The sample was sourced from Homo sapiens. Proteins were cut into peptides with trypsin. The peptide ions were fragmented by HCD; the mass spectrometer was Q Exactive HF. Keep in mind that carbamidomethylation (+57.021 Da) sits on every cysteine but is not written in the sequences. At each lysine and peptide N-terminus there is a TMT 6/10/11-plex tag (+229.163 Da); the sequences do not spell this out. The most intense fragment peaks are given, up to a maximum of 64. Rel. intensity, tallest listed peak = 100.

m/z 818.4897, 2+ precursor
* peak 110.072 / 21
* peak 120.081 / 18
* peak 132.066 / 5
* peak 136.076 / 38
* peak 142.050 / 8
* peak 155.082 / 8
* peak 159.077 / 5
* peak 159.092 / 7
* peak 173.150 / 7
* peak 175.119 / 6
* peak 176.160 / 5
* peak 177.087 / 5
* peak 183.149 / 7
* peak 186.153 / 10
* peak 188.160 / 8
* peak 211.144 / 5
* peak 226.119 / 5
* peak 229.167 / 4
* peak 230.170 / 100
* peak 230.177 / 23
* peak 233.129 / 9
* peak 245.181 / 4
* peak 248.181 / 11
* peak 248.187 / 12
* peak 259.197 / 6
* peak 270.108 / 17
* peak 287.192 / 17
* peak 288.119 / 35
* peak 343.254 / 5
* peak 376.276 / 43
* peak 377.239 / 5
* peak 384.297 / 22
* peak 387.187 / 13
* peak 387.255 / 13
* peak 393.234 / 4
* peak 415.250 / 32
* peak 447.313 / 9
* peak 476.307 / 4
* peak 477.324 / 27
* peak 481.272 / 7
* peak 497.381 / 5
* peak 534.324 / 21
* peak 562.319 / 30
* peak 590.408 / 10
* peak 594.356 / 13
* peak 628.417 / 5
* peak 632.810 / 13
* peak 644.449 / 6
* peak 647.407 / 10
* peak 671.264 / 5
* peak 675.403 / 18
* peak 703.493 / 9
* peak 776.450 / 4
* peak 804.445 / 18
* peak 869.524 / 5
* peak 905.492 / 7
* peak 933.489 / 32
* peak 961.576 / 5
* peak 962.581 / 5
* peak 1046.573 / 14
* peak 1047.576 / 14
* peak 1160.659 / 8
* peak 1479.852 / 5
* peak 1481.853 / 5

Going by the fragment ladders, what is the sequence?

With a charge of 2+, the precursor at m/z 818.4897 amounts to 1634.965 Da as a neutral molecule.

y ladder as read from the C-terminus, with water plus a proton (19.018) as the base:
y1 376.276: +357.258 = K(+229.16)
y2 477.324: +101.048 = T
y3 590.408: +113.084 = L/I
y4 703.493: +113.085 = L/I
y6 961.576: +258.083 = perhaps E + E
MH+ exceeds the last y ion by 674.40, corresponding to a stretch that the mass alone does not identify

Here is the b series, read from the N-terminus and starting from a proton (1.007):
b1 287.192: +286.185 = G with the terminal +229.16
b2 415.250: +128.058 = Q
b3 562.319: +147.069 = F
b4 675.403: +113.084 = L/I
b5 804.445: +129.042 = E
b6 933.489: +129.044 = E
b7 1046.573: +113.084 = L/I
The last b ion falls 571.39 short of MH+ minus water, which corresponds to a stretch that the mass alone does not identify

The peptide matched here is GQFIEELITK; its mass is calculated as 1634.965 Da. Caveat: nothing in these steps tells L from I.

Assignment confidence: 99%
Peak assignments:
376.28	y1
477.32	y2
590.41	y3
703.49	y4
961.58	y6
287.19	b1
415.25	b2
562.32	b3
675.40	b4
804.45	b5
933.49	b6
1046.57	b7
259.20	a1
387.26	a2
534.32	a3
647.41	a4
776.45	a5
905.49	a6
120.08	immonium F
230.17	tag ion
962.58	y6 isotope
1047.58	b7 isotope